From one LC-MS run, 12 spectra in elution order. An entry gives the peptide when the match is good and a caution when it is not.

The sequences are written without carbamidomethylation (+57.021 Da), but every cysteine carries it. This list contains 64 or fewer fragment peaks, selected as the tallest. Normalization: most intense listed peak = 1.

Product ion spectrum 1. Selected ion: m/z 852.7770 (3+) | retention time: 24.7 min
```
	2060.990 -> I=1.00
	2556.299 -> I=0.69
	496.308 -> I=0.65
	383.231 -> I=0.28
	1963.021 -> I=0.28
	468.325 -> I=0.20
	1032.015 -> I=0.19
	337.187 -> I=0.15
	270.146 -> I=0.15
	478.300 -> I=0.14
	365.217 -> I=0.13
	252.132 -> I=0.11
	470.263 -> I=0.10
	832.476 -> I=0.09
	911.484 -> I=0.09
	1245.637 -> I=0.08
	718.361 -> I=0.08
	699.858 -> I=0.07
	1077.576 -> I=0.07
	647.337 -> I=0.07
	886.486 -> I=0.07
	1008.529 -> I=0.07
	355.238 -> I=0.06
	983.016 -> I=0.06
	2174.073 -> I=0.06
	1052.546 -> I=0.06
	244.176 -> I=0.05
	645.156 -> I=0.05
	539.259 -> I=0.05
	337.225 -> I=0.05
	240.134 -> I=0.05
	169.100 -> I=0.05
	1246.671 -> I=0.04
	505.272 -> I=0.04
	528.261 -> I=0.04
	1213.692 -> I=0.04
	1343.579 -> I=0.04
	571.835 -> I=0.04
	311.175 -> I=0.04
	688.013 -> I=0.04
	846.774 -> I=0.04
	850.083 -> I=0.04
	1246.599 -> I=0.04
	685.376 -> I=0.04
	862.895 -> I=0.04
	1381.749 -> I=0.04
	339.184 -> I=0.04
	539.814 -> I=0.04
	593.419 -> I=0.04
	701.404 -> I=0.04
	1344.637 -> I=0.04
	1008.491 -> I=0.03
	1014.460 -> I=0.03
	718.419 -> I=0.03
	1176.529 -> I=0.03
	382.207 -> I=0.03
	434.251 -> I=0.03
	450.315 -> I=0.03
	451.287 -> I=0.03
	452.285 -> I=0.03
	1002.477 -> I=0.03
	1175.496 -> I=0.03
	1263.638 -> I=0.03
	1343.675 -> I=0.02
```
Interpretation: unidentified

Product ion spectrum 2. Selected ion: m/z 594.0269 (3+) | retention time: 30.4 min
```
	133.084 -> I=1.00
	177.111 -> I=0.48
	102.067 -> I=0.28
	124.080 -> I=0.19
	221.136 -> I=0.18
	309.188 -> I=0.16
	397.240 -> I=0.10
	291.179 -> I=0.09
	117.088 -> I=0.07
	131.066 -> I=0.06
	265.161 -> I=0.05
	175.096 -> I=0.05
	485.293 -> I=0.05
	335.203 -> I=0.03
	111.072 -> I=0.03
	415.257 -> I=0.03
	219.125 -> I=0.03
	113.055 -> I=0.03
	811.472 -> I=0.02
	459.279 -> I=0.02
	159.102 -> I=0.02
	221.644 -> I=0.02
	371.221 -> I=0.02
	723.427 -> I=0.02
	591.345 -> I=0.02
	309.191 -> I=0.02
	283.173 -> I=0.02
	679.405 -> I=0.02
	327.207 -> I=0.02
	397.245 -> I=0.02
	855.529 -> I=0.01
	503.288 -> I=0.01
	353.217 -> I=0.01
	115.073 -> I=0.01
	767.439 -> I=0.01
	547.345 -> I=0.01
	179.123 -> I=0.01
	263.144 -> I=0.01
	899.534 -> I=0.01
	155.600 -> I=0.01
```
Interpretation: unidentified

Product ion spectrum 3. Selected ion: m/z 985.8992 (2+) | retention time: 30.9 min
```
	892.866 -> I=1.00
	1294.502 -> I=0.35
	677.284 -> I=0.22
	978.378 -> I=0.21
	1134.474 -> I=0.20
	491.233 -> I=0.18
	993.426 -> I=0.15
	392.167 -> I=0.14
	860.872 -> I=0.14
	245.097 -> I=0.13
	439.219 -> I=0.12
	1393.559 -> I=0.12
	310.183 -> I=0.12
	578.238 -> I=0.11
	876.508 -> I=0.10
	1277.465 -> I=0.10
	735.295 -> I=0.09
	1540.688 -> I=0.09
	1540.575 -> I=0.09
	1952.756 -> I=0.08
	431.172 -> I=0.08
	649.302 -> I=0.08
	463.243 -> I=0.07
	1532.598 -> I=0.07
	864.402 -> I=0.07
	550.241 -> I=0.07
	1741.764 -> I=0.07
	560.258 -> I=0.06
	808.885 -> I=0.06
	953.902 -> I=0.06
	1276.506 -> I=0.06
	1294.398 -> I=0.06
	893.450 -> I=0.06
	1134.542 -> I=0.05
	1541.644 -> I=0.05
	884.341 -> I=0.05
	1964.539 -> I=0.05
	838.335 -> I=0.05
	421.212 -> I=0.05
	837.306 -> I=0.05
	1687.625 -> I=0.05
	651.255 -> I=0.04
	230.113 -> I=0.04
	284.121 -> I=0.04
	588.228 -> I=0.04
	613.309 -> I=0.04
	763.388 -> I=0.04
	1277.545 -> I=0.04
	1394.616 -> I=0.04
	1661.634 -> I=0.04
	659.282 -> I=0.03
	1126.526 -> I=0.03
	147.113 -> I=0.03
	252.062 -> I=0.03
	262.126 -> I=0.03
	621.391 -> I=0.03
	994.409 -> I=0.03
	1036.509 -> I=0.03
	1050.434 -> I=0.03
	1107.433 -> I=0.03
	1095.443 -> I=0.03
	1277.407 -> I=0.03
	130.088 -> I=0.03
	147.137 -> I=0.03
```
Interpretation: unidentified

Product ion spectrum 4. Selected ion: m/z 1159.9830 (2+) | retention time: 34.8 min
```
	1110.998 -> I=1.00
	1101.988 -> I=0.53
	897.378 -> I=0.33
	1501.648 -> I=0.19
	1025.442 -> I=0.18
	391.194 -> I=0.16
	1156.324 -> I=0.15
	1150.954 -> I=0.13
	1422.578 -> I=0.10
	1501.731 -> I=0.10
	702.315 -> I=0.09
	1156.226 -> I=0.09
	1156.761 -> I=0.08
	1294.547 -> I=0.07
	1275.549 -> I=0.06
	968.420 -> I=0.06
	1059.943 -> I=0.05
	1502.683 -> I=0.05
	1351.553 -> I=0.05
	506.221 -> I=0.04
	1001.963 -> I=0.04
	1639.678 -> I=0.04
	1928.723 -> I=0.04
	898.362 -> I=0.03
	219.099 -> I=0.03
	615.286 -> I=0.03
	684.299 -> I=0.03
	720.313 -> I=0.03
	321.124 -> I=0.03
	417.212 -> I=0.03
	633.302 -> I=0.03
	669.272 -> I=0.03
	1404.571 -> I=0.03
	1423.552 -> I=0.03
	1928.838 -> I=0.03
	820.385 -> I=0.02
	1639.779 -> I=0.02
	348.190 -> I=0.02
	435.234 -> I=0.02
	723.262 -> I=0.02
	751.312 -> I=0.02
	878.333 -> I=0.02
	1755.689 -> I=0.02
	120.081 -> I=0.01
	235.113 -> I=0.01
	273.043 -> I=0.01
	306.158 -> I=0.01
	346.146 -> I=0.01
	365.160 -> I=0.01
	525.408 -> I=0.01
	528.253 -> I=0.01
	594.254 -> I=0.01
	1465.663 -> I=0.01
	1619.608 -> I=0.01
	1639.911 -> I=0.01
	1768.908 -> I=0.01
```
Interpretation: TVFSESS[+79.9663]PELHGAPMYDSER
Confidence: 0.60
Could also be: TVFSES[+79.9663]SPELHGAPMYDSER (confidence 0.30); TVFS[+79.9663]ESSPELHGAPMYDSER (confidence 0.10)
Too few site-determining ions to place the modification firmly.
Peak assignments, taking the likeliest candidate: F immonium at 120.081, b3 at 348.190, y3 at 391.194, b4-H2O at 417.212, y4 at 506.221, y5 at 669.272, b7-H3PO4 at 720.313, internal-PMYDSE at 723.262, b14-H2O²⁺ at 751.312, y7 at 897.378, b16-H2O²⁺ at 898.362, y8 at 968.420, y9 at 1025.442, y18²⁺ at 1059.943, parent-H3PO4²⁺ at 1110.998, b11 at 1294.547, b12 at 1351.553, b13-H2O at 1404.571, b13 at 1422.578, y13 at 1501.648, y15 at 1755.689

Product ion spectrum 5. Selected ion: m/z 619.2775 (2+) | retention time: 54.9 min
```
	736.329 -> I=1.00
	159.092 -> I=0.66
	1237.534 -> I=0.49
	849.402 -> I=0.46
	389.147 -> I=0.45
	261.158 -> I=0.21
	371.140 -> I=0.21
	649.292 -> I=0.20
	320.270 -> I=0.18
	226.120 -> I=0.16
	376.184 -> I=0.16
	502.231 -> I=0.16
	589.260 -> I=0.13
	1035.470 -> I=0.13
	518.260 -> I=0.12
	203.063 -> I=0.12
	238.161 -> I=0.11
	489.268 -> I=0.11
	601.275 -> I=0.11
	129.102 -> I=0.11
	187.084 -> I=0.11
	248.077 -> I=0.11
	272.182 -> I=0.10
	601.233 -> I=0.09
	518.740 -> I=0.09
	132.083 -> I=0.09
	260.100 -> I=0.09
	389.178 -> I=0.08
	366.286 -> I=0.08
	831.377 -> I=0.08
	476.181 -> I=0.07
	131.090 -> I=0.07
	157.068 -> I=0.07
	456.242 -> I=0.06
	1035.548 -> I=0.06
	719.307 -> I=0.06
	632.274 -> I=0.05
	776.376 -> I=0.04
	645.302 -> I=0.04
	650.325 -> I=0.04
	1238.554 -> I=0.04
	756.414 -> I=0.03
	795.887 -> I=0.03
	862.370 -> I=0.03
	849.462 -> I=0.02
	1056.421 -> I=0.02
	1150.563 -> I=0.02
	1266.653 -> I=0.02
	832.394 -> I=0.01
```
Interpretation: SDWLSCLDNK
Confidence: 0.99
Peak assignments: y1-H2O at 129.102, W immonium at 159.092, b2 at 203.063, y2 at 261.158, b3-H2O at 371.140, y3 at 376.184, b3 at 389.147, internal-SCLD at 476.181, y4 at 489.268, b4 at 502.231, y8²⁺ at 518.260, b5 at 589.260, y5-NH3 at 632.274, y5 at 649.292, y6-NH3 at 719.307, y6 at 736.329, y7-NH3 at 832.394, y7 at 849.402, b7 at 862.370

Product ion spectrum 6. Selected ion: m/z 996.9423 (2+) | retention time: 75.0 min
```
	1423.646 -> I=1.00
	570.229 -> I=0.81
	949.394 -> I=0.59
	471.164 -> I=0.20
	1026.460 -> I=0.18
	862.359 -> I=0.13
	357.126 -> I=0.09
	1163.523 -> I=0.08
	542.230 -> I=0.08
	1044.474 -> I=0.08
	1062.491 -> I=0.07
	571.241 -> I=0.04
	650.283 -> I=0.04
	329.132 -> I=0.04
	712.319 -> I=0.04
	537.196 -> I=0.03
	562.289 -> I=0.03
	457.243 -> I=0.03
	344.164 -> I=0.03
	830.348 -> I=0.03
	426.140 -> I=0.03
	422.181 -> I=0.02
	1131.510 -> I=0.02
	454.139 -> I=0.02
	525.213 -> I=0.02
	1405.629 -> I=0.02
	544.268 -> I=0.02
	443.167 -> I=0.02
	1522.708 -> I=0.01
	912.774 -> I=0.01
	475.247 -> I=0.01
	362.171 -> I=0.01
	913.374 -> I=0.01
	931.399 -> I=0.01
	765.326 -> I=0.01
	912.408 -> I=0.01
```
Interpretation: none found

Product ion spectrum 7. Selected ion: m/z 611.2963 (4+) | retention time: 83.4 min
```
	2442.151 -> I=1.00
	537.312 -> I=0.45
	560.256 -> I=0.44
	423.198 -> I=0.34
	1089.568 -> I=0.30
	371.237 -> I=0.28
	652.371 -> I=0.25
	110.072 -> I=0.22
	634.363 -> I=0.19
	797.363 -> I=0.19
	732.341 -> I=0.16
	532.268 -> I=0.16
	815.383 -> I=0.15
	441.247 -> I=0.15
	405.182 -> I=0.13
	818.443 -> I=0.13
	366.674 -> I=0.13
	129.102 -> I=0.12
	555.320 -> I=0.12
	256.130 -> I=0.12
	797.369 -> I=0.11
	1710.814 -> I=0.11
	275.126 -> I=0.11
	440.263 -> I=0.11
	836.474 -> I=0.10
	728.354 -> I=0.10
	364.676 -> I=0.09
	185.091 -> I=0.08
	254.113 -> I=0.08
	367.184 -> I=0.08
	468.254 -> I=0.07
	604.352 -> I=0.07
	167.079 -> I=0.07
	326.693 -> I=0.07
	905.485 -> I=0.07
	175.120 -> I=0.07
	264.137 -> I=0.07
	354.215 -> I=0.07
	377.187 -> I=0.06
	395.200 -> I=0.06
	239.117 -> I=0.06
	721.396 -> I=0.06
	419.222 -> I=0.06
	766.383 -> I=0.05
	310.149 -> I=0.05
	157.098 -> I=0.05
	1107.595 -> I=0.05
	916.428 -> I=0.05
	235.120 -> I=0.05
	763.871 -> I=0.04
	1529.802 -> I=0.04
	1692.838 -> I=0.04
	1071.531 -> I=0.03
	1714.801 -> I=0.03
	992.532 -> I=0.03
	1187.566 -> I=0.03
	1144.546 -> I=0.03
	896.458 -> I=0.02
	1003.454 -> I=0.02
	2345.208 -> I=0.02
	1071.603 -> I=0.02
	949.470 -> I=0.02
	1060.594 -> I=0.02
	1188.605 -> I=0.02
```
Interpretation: [+42.0106]-AATHHPASPTGGKPSSPSPPS[+79.9663]PVR
Confidence: 0.98
Peak assignments: H immonium at 110.072, a2 at 157.098, b2-H2O at 167.079, y1 at 175.120, b2 at 185.091, internal-HP at 235.120, internal-PAS at 256.130, internal-HH at 275.126, internal-ATH at 310.149, y3-NH3 at 354.215, b7²⁺ at 364.676, y6²⁺ at 366.674, y3 at 371.237, a4 at 395.200, b4-H2O at 405.182, b4 at 423.198, y4-H3PO4 at 440.263, internal-PTGGK at 441.247, y5-H3PO4 at 537.312, b5 at 560.256, y6-H3PO4 at 634.363, y7-H3PO4 at 721.396, b7 at 728.354, y6 at 732.341, b16²⁺ at 763.871, b8-H2O at 797.369, b8 at 815.383, y8-H3PO4 at 818.443, y9-H3PO4 at 905.485, y8 at 916.428, y10-H3PO4 at 992.532, y9 at 1003.454, y11-H3PO4 at 1089.568, y16-H3PO4 at 1529.802, b18 at 1710.814, y17 at 1714.801, parent at 2442.151

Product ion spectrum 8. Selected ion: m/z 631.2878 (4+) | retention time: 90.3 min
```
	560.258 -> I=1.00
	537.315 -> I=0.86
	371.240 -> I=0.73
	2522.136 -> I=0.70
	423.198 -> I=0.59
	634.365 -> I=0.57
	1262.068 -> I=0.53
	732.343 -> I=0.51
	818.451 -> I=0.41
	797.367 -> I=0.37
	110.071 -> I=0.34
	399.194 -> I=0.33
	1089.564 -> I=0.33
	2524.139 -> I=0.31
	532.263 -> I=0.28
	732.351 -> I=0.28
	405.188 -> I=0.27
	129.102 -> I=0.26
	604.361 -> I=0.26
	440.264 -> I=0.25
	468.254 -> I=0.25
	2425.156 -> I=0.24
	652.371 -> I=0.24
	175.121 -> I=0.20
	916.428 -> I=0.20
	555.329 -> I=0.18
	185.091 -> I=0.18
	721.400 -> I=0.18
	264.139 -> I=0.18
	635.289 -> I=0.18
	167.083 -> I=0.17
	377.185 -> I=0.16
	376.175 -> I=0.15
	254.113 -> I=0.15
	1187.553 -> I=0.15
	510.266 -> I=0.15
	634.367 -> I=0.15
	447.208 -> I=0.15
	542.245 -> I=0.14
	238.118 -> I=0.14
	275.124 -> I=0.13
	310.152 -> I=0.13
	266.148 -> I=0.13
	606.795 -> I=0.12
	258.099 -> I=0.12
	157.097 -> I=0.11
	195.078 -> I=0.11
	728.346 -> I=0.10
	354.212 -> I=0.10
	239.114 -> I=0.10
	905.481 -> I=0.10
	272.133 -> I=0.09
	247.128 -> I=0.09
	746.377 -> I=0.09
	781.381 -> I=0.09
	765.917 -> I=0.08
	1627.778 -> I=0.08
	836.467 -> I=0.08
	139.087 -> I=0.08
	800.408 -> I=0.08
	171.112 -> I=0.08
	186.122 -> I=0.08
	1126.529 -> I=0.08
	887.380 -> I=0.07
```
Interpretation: [+42.0106]-AATHHPAS[+79.9663]PTGGKPSSPSPPS[+79.9663]PVR
Confidence: 0.98
Peak assignments: H immonium at 110.071, a2 at 157.097, b2-H2O at 167.083, y1 at 175.121, b2 at 185.091, y3²⁺ at 186.122, internal-TH at 239.114, internal-HH-CO at 247.128, internal-HH at 275.124, internal-ATH at 310.152, y3-NH3 at 354.212, y3 at 371.240, internal-THH at 376.175, b4-H2O at 405.188, b4 at 423.198, y4-H3PO4 at 440.264, internal-ATHH at 447.208, a5 at 532.263, y5-H3PO4 at 537.315, b5-H2O at 542.245, b5 at 560.258, parent-H3PO4⁴⁺ at 606.795, y6-H3PO4 at 634.367, y5 at 635.289, y7-H3PO4 at 721.400, b7 at 728.346, y6 at 732.343, b8-H3PO4 at 797.367, y8-H3PO4 at 818.451, b18-NH3²⁺ at 887.380, y9-H3PO4 at 905.481, y8 at 916.428, y11-H3PO4 at 1089.564, y11 at 1187.553, y16 at 1627.778

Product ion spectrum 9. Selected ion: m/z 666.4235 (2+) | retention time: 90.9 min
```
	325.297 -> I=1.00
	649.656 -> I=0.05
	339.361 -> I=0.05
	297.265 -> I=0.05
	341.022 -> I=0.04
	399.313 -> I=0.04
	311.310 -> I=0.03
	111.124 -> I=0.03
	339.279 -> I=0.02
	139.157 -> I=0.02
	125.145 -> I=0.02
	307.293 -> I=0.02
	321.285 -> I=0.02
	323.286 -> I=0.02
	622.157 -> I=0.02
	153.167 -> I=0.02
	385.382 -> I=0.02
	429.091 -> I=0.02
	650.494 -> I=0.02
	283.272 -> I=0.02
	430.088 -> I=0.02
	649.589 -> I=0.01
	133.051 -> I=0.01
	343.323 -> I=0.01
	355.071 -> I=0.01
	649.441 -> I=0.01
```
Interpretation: not identified

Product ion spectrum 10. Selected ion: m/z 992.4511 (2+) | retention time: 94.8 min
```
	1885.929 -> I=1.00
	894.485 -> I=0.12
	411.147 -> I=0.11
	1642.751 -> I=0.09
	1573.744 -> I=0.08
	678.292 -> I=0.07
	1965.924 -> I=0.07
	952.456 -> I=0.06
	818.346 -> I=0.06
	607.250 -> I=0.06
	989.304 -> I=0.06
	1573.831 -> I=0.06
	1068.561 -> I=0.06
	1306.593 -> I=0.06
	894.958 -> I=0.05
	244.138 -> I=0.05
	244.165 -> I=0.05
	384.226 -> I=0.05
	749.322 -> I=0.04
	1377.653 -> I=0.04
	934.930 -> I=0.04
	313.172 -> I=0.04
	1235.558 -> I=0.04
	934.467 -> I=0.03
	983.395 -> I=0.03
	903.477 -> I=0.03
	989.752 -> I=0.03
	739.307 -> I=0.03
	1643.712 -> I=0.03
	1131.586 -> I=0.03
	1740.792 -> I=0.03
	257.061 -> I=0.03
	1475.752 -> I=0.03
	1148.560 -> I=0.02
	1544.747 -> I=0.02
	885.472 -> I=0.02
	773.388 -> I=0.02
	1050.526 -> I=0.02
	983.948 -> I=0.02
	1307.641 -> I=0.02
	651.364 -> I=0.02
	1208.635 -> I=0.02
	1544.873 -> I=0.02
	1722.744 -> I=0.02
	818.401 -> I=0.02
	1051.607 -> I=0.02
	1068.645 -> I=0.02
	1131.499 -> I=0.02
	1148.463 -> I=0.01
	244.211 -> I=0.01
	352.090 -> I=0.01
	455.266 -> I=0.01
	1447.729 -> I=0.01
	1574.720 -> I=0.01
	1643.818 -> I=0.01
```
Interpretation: SRS[+79.9663]PVAASPVVNGEAAS[+79.9663]PK
Confidence: 0.45
Could also be: S[+79.9663]RSPVAASPVVNGEAAS[+79.9663]PK (confidence 0.25); SRS[+79.9663]PVAAS[+79.9663]PVVNGEAASPK (confidence 0.15); S[+79.9663]RSPVAAS[+79.9663]PVVNGEAASPK (confidence 0.10)
Too few site-determining ions to place the modification firmly.
Peak assignments, taking the likeliest candidate: b2 at 244.138, y2 at 244.165, y4-H3PO4 at 384.226, b3 at 411.147, y5-H3PO4 at 455.266, b5 at 607.250, b7-H3PO4 at 651.364, b6 at 678.292, y7 at 739.307, b7 at 749.322, b8-H2O at 818.346, parent-NH3²⁺ at 983.948, y11-NH3 at 1131.499, y13-H3PO4 at 1208.635, y12 at 1235.558, y13 at 1306.593, y14 at 1377.653, b16-H3PO4 at 1475.752, b16 at 1573.744, b17-H3PO4 at 1642.751, b17-H2O at 1722.744, y17 at 1740.792

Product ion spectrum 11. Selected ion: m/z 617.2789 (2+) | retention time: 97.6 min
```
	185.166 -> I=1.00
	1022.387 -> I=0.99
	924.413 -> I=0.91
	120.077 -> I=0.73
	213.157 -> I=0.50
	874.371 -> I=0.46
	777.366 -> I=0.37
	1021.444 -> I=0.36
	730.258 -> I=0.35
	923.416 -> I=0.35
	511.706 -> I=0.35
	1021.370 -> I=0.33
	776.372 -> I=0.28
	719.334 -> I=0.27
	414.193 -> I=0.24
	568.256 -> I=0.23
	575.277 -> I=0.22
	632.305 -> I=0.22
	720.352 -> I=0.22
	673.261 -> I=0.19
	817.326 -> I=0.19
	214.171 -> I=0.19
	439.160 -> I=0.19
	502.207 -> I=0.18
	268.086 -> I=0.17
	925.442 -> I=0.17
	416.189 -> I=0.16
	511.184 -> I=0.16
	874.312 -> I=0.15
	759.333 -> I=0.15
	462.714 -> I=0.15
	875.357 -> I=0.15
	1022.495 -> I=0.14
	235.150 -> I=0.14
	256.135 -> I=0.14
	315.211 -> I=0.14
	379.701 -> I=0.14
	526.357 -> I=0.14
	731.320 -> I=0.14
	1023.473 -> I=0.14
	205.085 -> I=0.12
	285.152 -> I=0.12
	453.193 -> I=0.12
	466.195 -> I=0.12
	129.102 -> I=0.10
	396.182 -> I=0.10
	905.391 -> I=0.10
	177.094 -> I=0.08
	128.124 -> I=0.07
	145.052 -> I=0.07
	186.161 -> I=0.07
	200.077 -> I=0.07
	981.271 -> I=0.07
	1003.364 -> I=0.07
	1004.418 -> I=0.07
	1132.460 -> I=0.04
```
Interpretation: no peptide assigned

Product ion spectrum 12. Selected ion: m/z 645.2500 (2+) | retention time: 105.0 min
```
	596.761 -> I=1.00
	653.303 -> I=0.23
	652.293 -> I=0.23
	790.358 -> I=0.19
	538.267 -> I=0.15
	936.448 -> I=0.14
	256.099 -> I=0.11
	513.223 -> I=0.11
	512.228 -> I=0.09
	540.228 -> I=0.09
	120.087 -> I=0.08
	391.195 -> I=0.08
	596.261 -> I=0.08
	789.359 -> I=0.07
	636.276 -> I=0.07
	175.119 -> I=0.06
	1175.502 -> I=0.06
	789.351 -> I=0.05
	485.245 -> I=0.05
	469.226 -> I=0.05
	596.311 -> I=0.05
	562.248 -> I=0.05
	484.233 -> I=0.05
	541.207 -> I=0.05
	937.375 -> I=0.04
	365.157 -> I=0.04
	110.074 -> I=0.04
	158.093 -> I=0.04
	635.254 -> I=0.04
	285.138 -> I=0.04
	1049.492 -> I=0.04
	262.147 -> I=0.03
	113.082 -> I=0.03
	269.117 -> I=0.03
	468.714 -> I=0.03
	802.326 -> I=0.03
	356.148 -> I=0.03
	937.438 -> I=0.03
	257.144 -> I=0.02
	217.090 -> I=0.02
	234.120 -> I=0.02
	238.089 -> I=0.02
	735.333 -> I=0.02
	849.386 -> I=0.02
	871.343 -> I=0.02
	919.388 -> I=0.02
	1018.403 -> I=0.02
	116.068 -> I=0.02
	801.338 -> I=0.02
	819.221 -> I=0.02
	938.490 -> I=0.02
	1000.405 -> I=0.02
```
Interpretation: S[+79.9663]ADFHNFSER
Confidence: 0.99
Peak assignments: H immonium at 110.074, y1-NH3 at 158.093, y1 at 175.119, y3 at 391.195, y7²⁺ at 468.714, y4 at 538.267, b5-H3PO4 at 540.228, parent-H3PO4²⁺ at 596.261, y5 at 652.293, y6 at 789.359, b7-H3PO4 at 801.338, y7-NH3 at 919.388, y7 at 936.448

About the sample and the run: Embryos isolated from barley seeds; protein extraction, trypsin digestion, phosphopeptide enrichment by HAMMOC (hydroxy acid-modified metal oxide chromatography); LC-MS/MS on a TripleTOF 5600. The digest was prepared with trypsin. Instrument of acquisition: TripleTOF 5600.